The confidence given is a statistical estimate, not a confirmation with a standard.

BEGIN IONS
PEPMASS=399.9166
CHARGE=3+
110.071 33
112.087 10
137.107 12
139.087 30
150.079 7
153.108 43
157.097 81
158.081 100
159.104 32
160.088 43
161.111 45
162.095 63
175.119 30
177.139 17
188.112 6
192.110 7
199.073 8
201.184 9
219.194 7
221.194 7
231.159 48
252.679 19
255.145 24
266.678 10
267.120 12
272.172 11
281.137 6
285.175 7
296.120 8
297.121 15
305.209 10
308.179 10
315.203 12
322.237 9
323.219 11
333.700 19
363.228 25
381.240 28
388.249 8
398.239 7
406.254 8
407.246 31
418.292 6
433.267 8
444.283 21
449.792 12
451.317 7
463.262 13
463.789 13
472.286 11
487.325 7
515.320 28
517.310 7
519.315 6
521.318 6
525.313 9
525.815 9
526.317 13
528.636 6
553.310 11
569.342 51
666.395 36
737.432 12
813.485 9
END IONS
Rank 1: [iTRAQ8plex]-RAPPSIPR
Confidence: 99%
Calculated monoisotopic mass: 1196.7296 Da; Mass error: -1.4 ppm; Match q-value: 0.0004
Matched peaks: 569.34 y5 | 231.16 b1^2+ | 666.40 y6 | 407.25 b5^2+ | 175.12 y1 | 515.32 b2-NH3 | 255.15 y2-NH3 | 333.70 y6^2+ | 463.79 b6^2+ | 315.20 b3^2+ | 737.43 y7 | 472.29 y4 | 272.17 y2 | 112.09 immonium R-NH3 | 266.68 b2^2+ | 813.49 b5 | 285.18 y5^2+ | 398.24 b5-H2O^2+

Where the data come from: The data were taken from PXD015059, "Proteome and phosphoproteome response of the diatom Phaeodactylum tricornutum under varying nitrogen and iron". This sample is of Phaeodactylum tricornutum origin. Recorded for this sample: material: cells. The proteins were cleaved with trypsin. Acquisition was done on LTQ Orbitrap Velos.